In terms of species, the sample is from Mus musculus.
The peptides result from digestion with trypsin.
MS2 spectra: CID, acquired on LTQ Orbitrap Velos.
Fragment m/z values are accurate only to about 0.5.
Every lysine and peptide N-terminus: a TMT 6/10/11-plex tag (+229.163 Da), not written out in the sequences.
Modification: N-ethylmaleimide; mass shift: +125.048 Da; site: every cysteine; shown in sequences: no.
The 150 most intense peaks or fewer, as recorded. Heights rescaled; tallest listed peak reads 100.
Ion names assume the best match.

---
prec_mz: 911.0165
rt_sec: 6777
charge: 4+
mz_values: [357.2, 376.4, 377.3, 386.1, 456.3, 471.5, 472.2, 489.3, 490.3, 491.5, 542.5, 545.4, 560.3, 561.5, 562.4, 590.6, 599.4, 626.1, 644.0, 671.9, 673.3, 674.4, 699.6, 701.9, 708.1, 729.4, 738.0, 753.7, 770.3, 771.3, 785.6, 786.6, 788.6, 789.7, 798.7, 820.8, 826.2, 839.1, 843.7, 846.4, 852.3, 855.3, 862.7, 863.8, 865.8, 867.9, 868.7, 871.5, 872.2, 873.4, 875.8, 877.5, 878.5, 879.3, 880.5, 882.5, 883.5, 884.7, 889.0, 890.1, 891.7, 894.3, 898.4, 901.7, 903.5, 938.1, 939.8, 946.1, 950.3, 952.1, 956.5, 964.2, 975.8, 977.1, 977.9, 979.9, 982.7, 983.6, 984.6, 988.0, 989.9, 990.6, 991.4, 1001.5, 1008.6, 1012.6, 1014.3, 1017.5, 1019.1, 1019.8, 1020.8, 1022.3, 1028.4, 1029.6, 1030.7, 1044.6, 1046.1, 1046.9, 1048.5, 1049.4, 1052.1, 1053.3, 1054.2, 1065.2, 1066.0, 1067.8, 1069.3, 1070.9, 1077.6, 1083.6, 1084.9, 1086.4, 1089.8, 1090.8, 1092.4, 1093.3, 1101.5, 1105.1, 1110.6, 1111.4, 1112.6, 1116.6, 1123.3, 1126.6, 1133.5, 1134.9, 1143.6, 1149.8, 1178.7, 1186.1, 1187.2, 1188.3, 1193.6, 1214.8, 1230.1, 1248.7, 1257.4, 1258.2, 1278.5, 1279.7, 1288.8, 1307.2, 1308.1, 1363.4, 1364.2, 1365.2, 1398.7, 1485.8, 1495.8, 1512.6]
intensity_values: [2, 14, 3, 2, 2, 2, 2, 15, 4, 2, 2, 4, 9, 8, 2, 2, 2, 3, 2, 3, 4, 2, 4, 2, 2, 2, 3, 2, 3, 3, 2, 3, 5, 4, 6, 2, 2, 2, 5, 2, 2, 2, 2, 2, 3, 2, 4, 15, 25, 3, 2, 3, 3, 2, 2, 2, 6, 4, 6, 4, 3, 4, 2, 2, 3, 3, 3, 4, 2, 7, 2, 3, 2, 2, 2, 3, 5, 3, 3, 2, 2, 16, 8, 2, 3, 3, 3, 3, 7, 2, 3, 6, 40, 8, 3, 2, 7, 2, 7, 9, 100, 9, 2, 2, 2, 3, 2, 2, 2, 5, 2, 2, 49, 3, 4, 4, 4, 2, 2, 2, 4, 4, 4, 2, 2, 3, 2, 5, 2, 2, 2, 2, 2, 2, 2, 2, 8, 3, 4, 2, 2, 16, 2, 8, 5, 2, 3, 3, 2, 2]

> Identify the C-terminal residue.
The residue is lysine (K).

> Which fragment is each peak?
376.4 = y1 +K, 489.3 = y2 +L, 560.3 = y3 +A, 1029.6 = y7, 472.2 = b2 +EI, 883.5 = b6, 1110.6 = b8 +VQ, 1363.4 = b21^2, 1257.4 = b19^2 or y19-18^2, 377.3 = y1 isotope, 490.3 = y2 isotope, 1030.7 = y7 isotope

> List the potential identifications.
{"EIGQLIVQSAEDPEKSDSQVIQDIALK": 0.99}

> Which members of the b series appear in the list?
b2, b6, b8 and b21.